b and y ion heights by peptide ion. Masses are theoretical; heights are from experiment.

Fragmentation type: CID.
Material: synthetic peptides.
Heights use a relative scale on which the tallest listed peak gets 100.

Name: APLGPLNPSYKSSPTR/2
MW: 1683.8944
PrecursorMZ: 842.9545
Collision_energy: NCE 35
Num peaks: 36
282.181 2 b3
339.203 3 b4
373.219 5 y3
436.255 6 b5
460.251 6 y4
463.241 2 y8^2
511.767 3 y9^2
547.283 18 y5
549.340 11 b6
568.788 8 y10^2
613.332 3 b12^2
625.330 3 y11^2
656.848 6 b13^2
663.382 15 b7
673.857 34 y12^2
675.378 13 y6
702.367 69 y13^2
705.375 3 b14^2
755.899 4 b15^2
758.910 27 y14^2
760.435 6 b8
807.436 50 y15^2
847.467 2 b9
925.474 6 y8
1010.531 4 b10
1022.527 100 y9
1136.569 26 y10
1138.625 9 b11
1225.658 2 b12
1249.654 3 y11
1312.690 5 b13
1346.706 14 y12
1403.728 13 y13
1409.742 3 b14
1510.790 2 b15
1516.812 8 y14

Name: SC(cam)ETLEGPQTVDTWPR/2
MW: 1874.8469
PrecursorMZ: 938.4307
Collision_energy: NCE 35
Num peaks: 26
272.172 5 y2
377.113 3 b3
458.251 9 y3
478.160 4 b4
559.299 12 y4
591.244 6 b5
674.326 44 y5
699.854 2 y12^2
720.287 17 b6
750.378 2 y13^2
773.394 12 y6
777.308 8 b7
814.899 3 y14^2
874.442 13 y7
1002.500 5 y8
1099.553 39 y9
1103.467 6 b10
1156.575 100 y10
1202.536 15 b11
1285.617 43 y11
1317.563 6 b12
1398.701 8 y12
1418.610 5 b13
1499.749 5 y13
1604.690 13 b14
1628.792 1 y14

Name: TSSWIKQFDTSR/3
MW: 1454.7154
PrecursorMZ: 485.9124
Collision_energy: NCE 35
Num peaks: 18
189.087 12 b2
313.151 3 y5^2
363.199 9 y3
377.180 3 y6^2
416.222 5 b7^2
441.227 16 y7^2
462.198 3 b4
478.226 13 y4
497.769 26 y8^2
547.269 8 b9^2
575.282 4 b5
590.809 28 y9^2
625.294 22 y5
634.325 100 y10^2
677.841 17 y11^2
703.377 1 b6
753.353 4 y6
831.436 3 b7

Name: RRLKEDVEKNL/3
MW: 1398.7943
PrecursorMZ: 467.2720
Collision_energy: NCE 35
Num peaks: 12
246.145 6 y2
277.698 3 b4^2
342.219 2 b5^2
374.240 3 y3
399.733 28 b6^2
423.714 69 y7^2
449.267 6 b7^2
513.788 20 b8^2
577.836 100 b9^2
602.351 3 y5
634.857 19 b10^2
798.458 3 b6

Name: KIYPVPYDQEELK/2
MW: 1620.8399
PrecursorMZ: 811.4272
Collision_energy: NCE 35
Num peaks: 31
242.186 1 b2
260.197 2 y2
389.239 5 y3
405.250 16 b3
488.761 1 b8^2
502.302 2 b4
511.245 5 y8^2
518.282 3 y4
560.780 4 y9^2
601.371 27 b5
609.306 7 y10^2
617.311 1 b10^2
646.341 15 y5
681.832 3 b11^2
690.838 38 y11^2
698.424 5 b6
738.374 5 b12^2
747.380 17 y12^2
761.368 5 y6
861.487 5 b7
924.431 2 y7
976.514 20 b8
1021.484 90 y8
1104.572 4 b9
1120.552 8 y9
1217.605 100 y10
1233.615 5 b10
1362.658 12 b11
1380.668 33 y11
1475.742 11 b12
1493.752 11 y12

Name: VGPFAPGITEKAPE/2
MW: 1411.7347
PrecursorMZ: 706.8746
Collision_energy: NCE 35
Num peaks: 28
245.113 19 y2
316.150 7 y3
401.218 2 b4
444.245 19 y4
471.251 3 y9^2
472.255 27 b5
506.769 1 y10^2
549.303 1 b11^2
569.308 3 b6
573.288 4 y5
580.303 1 y11^2
584.822 8 b12^2
626.330 6 b7
628.830 48 y12^2
633.348 9 b13^2
657.340 18 y13^2
674.336 27 y6
739.414 10 b8
787.420 28 y7
840.461 4 b9
844.441 4 y8
941.494 100 y9
969.504 4 b10
1012.531 13 y10
1097.599 9 b11
1159.599 1 y11
1168.636 42 b12
1265.689 3 b13

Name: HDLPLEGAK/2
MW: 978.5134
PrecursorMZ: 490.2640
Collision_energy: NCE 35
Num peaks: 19
147.113 7 y1
218.150 4 y2
253.093 72 b2
275.171 30 y3
288.661 1 b5^2
353.182 5 b6^2
366.177 24 b3
381.693 5 b7^2
404.214 8 y4
417.211 2 b8^2
463.230 5 b4
517.298 3 y5
576.314 8 b5
614.351 80 y6
705.357 22 b6
727.435 100 y7
762.378 11 b7
833.415 26 b8
842.462 81 y8